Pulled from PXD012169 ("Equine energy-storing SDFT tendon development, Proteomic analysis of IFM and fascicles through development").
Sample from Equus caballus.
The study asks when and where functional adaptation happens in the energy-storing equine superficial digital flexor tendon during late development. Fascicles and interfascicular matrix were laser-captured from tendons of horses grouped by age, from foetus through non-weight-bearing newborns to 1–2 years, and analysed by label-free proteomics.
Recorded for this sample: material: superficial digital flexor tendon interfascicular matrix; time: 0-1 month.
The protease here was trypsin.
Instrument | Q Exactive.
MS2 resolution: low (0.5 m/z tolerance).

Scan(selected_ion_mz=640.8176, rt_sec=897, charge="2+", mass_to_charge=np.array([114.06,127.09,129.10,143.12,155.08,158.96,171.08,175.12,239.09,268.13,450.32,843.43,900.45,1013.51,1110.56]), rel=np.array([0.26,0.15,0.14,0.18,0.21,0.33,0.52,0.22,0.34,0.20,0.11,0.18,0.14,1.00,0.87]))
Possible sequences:
- GLP(ox)GPP(ox)GPQGESR (0.20)
- GLPGP(ox)P(ox)GPQGESR (0.15)
Measured neutral mass: 1279.621 Da
Assigned peaks, assuming the first: {"a2": 143.12, "b2": 171.08, "y1": 175.12, "y8": 843.43, "y11": 1110.56}